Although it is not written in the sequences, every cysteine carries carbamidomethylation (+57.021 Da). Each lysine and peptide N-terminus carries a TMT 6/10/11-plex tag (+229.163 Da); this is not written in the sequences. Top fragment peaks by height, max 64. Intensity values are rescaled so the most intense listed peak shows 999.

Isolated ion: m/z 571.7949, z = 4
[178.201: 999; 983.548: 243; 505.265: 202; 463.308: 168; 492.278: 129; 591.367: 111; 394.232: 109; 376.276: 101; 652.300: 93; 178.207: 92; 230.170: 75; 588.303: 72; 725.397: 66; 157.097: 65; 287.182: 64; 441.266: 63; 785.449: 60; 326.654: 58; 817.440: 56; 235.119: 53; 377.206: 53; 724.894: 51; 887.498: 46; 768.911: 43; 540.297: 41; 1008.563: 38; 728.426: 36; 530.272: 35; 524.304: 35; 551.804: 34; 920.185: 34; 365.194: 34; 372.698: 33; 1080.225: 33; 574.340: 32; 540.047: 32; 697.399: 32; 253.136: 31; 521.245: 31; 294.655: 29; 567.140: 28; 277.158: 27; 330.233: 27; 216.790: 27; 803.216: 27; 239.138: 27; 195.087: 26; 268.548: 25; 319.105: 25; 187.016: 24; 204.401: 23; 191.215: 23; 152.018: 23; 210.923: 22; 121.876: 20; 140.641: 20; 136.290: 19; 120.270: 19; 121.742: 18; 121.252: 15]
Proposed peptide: M[Oxidation]QM[Oxidation]PSSAGLHPTGHQSK
How sure: 0.99
Formula: C90[13C]8H160N26[15N]2O30S2
Monoisotopic mass: 2283.1506 Da
Precursor error: -0.0 ppm
Backbone bonds with an ion: 10 of 16
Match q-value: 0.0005
Protein match: Ribosome biogenesis regulatory protein homolog (Rrs1, Q9CYH6)
Residues: 199-215
Organism: Mus musculus
Measured neutral mass: 2283.150 Da
Fragment matches:
376.276  y1
463.308  y2
591.367  y3
728.426  y4
785.449  y5
983.548  y7
492.278  y7(2+)
724.894  y12(2+)
377.206  b1
505.265  b2
652.300  b3
574.340  y3-NH3
287.182  y3-H2O(2+)
551.804  y8-H2O(2+)
441.266  b2-CH4SO
588.303  b3-CH4SO
521.245  int(PTGHQ)
230.170  whole tag
725.397  y12(2+) isotope

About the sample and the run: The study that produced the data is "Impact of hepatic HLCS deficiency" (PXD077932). Taxon: Mus musculus. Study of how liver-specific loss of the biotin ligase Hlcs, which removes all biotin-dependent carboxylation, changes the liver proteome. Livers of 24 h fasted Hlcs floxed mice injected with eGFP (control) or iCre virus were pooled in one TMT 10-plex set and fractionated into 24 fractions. The sample was digested using trypsin. Fragmentation: HCD; instrument: Orbitrap Fusion Lumos.